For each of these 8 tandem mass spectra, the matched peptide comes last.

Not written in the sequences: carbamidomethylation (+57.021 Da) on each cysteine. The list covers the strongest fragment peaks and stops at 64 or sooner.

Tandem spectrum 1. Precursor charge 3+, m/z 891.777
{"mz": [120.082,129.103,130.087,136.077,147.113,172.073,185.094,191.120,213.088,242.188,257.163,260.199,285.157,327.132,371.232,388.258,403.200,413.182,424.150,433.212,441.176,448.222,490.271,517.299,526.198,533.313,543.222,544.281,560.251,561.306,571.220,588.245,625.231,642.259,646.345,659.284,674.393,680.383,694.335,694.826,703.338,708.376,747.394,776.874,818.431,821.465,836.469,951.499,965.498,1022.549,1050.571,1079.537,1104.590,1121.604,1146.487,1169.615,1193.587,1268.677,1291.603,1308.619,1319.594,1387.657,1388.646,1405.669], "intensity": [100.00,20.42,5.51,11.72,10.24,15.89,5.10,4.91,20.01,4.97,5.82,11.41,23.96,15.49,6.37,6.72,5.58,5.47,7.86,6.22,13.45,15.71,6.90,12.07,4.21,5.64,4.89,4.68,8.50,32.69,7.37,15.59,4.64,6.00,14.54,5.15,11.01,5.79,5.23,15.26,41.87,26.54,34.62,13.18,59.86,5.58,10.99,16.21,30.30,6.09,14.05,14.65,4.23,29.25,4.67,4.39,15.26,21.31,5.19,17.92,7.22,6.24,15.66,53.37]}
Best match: GNLYIKFDVAFPDNNFATEEQLK
Estimated probability: 99%
Molecular formula: C123H181N29O38 | Intensity explained: 85% | Bonds covered: 20 of 22 | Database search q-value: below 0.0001 | Organism: Trichoplusia ni | Neutral mass: 2672.309 Da | Order not fixed by the main ion series: G1-N2, K6-F7
Interpreted peaks: 120.08 is imm. F, 129.10 is y_1-H2O, 130.09 is y_1-NH3, 136.08 is imm. Y, 147.11 is y_1, 172.07 is b_2, 185.09 is int PD-CO, 213.09 is int PD, 242.19 is y_2-H2O, 257.16 is a_3, 260.20 is y_2, 285.16 is b_3, 327.13 is int PDN, 371.23 is y_3-NH3, 388.26 is y_3, 433.21 is int FDVA, 441.18 is int PDNN, 448.22 is b_4, 490.27 is int KFDV, 517.30 is y_4, 533.31 is a_5, 544.28 is b_5-NH3, 561.31 is b_5, 588.25 is int PDNNF, 646.35 is y_5, 659.28 is int PDNNFA, 694.34 is y_12-H2O(2+), 694.83 is y_12-NH3(2+), 703.34 is y_12(2+), 747.39 is y_6, 776.87 is y_13(2+), 818.43 is y_7, 836.47 is b_7, 951.50 is b_8, 965.50 is y_8, 1050.57 is b_9, 1079.54 is y_9, 1121.60 is b_10, 1193.59 is y_10, 1268.68 is b_11, 1308.62 is y_11, 1387.66 is y_12-H2O, 1388.65 is y_12-NH3, 1405.67 is y_12

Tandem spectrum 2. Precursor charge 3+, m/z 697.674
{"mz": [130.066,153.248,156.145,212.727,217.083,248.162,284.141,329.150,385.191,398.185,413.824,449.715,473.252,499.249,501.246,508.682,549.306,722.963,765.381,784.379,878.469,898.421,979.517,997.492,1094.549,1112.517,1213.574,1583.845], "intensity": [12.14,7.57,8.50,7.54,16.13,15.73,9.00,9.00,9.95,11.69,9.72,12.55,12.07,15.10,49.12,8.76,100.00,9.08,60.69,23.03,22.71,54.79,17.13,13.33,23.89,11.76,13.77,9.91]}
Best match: DRQTPWNVDTISEPGFTK
Estimated probability: 99%
Molecular formula: C92H139N25O31 | Intensity explained: 87% | Bonds covered: 9 of 17 | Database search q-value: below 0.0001 | Organism: Trichoplusia ni | Neutral mass: 2090.000 Da | Order not fixed by the main ion series: D1-T4, P5-W6, S12-E13, P14-F16, T17-K18
Interpreted peaks: 217.08 is int DT, 248.16 is y_2, 284.14 is int PW, 329.15 is int NVD, 385.19 is int TPW, 398.19 is int PWN, 449.72 is b_7(2+), 473.25 is a_4, 499.25 is b_8(2+), 501.25 is b_4, 549.31 is y_5, 765.38 is y_7, 784.38 is b_6, 878.47 is y_8, 898.42 is b_7, 979.52 is y_9, 997.49 is b_8, 1094.55 is y_10, 1112.52 is b_9, 1213.57 is b_10

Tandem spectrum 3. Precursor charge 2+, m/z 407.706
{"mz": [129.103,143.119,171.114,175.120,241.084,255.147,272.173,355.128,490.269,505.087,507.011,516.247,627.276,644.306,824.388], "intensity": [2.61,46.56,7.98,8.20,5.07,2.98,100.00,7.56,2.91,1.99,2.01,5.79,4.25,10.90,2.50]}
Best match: GLQEDPR
Estimated probability: 99%
Molecular formula: C33H55N11O13 | Intensity explained: 88% | Bonds covered: 4 of 6 | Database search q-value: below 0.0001 | Organism: Trichoplusia ni | Neutral mass: 813.397 Da | Order not fixed by the main ion series: G1-L2, E4-D5
Interpreted peaks: 143.12 is a_2, 171.11 is b_2, 175.12 is y_1, 255.15 is y_2-NH3, 272.17 is y_2, 516.25 is y_4, 627.28 is y_5-NH3, 644.31 is y_5

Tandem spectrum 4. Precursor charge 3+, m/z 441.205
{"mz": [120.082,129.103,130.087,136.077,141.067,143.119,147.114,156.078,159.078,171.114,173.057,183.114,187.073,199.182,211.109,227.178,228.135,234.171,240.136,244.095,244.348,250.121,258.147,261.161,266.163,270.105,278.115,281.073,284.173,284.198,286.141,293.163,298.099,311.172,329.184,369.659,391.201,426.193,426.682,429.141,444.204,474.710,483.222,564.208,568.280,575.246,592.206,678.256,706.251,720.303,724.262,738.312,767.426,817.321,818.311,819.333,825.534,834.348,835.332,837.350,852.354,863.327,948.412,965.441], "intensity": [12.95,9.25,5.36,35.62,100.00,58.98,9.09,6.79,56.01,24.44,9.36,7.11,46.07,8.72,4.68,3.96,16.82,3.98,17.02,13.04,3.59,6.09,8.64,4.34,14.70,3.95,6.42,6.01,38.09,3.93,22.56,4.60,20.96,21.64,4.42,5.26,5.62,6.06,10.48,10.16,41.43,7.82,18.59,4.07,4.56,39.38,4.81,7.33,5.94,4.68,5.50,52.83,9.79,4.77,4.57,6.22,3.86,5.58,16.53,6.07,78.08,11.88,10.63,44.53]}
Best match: ADGLLNYMCHK
Estimated probability: 99%
Molecular formula: C56H88N16O17S2 | Intensity explained: 73% | Bonds covered: 9 of 10 | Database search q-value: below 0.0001 | Organism: Trichoplusia ni | Neutral mass: 1320.593 Da | Order not fixed by the main ion series: A1-D2
Interpreted peaks: 129.10 is y_1-H2O, 130.09 is y_1-NH3, 136.08 is imm. Y, 143.12 is int GL-CO, 147.11 is y_1, 159.08 is a_2, 171.11 is int GL, 173.06 is int DG, 187.07 is b_2, 199.18 is int LL-CO, 227.18 is int LL, 228.14 is int LN, 244.10 is b_3, 250.12 is int NY-CO, 266.16 is y_2-H2O, 270.11 is int CH-CO, 278.12 is int NY, 284.17 is y_2, 284.20 is int GLL, 286.14 is int DGL, 298.10 is int CH, 369.66 is y_5(2+), 391.20 is int LNY, 426.19 is y_3-H2O, 426.68 is y_6(2+), 429.14 is int MCH, 444.20 is y_3, 474.71 is y_7-NH3(2+), 483.22 is y_7(2+), 568.28 is y_9(2+), 575.25 is y_4, 592.21 is int YMCH, 738.31 is y_5, 835.33 is y_6-NH3, 852.35 is y_6, 948.41 is y_7-NH3, 965.44 is y_7

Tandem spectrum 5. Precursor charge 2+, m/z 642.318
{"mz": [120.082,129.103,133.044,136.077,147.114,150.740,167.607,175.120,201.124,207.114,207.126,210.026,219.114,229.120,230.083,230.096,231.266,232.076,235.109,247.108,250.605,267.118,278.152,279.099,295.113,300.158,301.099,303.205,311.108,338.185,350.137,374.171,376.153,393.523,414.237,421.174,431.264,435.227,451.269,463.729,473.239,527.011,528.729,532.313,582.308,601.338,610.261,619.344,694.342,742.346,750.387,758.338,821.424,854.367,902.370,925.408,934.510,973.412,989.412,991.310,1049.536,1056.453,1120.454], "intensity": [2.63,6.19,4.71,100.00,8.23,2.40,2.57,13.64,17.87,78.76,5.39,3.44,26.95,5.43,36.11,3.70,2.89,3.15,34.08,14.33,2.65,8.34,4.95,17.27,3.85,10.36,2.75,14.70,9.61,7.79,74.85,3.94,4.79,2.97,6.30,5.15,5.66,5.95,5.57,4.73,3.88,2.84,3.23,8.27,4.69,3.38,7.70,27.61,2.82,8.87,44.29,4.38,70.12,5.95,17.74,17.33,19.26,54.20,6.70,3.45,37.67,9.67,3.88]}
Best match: AYDIAMSTQGVK
Estimated probability: 99%
Molecular formula: C55H90N14O19S | Intensity explained: 63% | Bonds covered: 9 of 11 | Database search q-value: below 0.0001 | Organism: Trichoplusia ni | Neutral mass: 1282.621 Da | Order not fixed by the main ion series: A1-Y2, G10-V11
Interpreted peaks: 129.10 is y_1-H2O, 136.08 is imm. Y, 147.11 is y_1, 201.12 is int DI-CO, 207.11 is a_2, 229.12 is int DI, 235.11 is b_2, 279.10 is int YD, 300.16 is int DIA, 303.21 is y_3, 350.14 is b_3, 374.17 is int STQG, 414.24 is y_4-NH3, 431.26 is y_4, 532.31 is y_5, 601.34 is y_6-H2O, 619.34 is y_6, 750.39 is y_7, 821.42 is y_8, 934.51 is y_9, 1049.54 is y_10

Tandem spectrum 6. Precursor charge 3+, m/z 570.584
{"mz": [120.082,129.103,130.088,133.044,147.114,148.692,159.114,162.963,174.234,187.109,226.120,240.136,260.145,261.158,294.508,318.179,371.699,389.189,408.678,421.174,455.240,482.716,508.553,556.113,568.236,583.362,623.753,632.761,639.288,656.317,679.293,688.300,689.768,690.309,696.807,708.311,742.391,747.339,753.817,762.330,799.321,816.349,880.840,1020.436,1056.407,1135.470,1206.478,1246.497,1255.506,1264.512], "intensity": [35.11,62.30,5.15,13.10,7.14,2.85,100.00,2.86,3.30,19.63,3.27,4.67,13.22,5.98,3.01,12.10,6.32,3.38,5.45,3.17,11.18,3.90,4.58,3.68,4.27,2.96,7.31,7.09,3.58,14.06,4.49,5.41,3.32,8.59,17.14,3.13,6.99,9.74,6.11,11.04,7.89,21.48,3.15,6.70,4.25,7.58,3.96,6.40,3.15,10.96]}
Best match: SVMKEDGFCSNHGNK
Estimated probability: 99%
Molecular formula: C69H108N22O25S2 | Intensity explained: 85% | Bonds covered: 12 of 14 | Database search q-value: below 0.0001 | Organism: Trichoplusia ni | Neutral mass: 1708.730 Da | Order not fixed by the main ion series: S1-V2, S10-N11
Interpreted peaks: 120.08 is imm. F, 129.10 is y_1-H2O, 130.09 is y_1-NH3, 133.04 is imm. C(cam), 147.11 is y_1, 159.11 is a_2, 187.11 is b_2, 260.15 is int MK, 261.16 is y_2, 318.18 is y_3, 389.19 is int MKE, 408.68 is y_7(2+), 455.24 is y_4, 508.55 is y_13(3+), 568.24 is y_10(2+), 623.75 is y_11-H2O(2+), 632.76 is y_11(2+), 639.29 is y_6-NH3, 656.32 is y_6, 688.30 is y_12-NH3(2+), 696.81 is y_12(2+), 747.34 is b_7, 753.82 is y_13-NH3(2+), 762.33 is y_13(2+), 799.32 is y_7-NH3, 816.35 is y_7, 1020.44 is y_9, 1135.47 is y_10, 1246.50 is y_11-H2O, 1264.51 is y_11

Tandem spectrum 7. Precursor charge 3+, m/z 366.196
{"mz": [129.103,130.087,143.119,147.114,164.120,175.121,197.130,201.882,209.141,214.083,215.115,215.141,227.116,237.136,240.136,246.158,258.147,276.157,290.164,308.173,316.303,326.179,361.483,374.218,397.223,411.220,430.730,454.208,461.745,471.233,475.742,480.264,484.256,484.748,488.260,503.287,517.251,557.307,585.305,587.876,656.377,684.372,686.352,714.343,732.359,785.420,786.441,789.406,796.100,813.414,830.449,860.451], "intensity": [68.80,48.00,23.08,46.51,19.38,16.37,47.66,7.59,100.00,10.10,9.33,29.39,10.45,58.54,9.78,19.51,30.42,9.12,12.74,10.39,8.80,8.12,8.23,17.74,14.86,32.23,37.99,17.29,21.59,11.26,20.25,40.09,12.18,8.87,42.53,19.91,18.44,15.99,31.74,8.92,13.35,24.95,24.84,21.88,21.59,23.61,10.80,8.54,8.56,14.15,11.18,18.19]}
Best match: HVAVREEEK
Estimated probability: 98%
Molecular formula: C46H77N15O16 | Intensity explained: 46% | Bonds covered: 5 of 8 | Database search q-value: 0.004 | Organism: Trichoplusia ni | Neutral mass: 1095.566 Da | Order not fixed by the main ion series: V4-E7
Interpreted peaks: 129.10 is y_1-H2O, 130.09 is y_1-NH3, 147.11 is y_1, 209.14 is a_2, 237.14 is b_2, 258.15 is y_2-H2O, 276.16 is y_2, 290.16 is b_3-H2O, 308.17 is b_3, 411.22 is b_7(2+), 430.73 is y_7(2+), 475.74 is b_8(2+), 480.26 is y_8(2+), 789.41 is y_6, 860.45 is y_7

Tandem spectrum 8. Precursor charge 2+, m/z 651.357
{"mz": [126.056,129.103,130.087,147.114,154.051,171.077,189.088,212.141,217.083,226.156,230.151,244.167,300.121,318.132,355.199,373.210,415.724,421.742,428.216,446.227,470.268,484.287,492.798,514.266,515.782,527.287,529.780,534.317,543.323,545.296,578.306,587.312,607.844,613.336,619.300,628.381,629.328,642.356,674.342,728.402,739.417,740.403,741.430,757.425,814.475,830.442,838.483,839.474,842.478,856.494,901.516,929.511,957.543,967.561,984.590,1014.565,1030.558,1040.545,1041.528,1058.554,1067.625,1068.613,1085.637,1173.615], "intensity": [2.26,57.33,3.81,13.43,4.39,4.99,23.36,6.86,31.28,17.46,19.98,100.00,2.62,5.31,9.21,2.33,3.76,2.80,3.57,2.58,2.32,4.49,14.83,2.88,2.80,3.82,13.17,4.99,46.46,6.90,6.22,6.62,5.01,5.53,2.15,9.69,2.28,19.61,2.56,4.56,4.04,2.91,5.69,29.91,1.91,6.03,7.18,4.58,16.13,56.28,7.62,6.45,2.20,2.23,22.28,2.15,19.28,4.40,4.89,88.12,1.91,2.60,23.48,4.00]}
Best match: SETKVERVEPK
Estimated probability: 99%
Molecular formula: C55H96N16O20 | Intensity explained: 91% | Bonds covered: 10 of 10 | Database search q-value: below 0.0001 | Organism: Trichoplusia ni | Neutral mass: 1300.699 Da | Order not fixed by the main ion series: none
Interpreted peaks: 129.10 is y_1-H2O, 130.09 is y_1-NH3, 147.11 is y_1, 189.09 is a_2, 212.14 is int TK-H2O, 217.08 is b_2, 226.16 is y_2-H2O, 230.15 is int TK, 244.17 is y_2, 300.12 is b_3-H2O, 318.13 is b_3, 355.20 is y_3-H2O, 373.21 is y_3, 415.72 is b_7(2+), 428.22 is b_4-H2O, 446.23 is b_4, 484.29 is y_8-NH3(2+), 492.80 is y_8(2+), 514.27 is int ERVE, 527.29 is b_5-H2O, 529.78 is b_9(2+), 534.32 is y_9-H2O(2+), 543.32 is y_9(2+), 545.30 is b_5, 578.31 is b_10(2+), 607.84 is y_10(2+), 628.38 is y_5, 642.36 is p-H2O(2+), 674.34 is b_6, 739.42 is y_6-H2O, 740.40 is y_6-NH3, 757.43 is y_6, 830.44 is b_7, 838.48 is y_7-H2O, 839.47 is y_7-NH3, 856.49 is y_7, 901.52 is a_8, 929.51 is b_8, 967.56 is y_8-NH3, 984.59 is y_8, 1030.56 is a_9, 1040.55 is b_9-H2O, 1041.53 is b_9-NH3, 1058.55 is b_9, 1067.63 is y_9-H2O, 1068.61 is y_9-NH3, 1085.64 is y_9

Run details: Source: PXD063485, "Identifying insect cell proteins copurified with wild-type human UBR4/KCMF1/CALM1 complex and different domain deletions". Sample origin: Trichoplusia ni. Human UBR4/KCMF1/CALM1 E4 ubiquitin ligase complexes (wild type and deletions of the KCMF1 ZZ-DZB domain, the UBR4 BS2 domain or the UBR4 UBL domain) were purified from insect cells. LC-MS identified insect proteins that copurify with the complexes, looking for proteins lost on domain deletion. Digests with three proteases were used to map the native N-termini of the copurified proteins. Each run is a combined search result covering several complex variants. Complexes overexpressed in High Five cells, purified by HisTrap and size-exclusion chromatography; in-solution urea denaturation, DTT/IAA, digestion with trypsin, LysC or AspN (semi-specific N-terminal search); Orbitrap Exploris 480. Conditions of this sample: strain: High Five cells; material: purified recombinant human UBR4/KCMF1/CALM1 complex with copurified insect proteins; extract: HisTrap affinity and size-exclusion purification. The proteins underwent trypsin digestion. The instrument was Orbitrap Exploris 480, and the fragmentation method was HCD.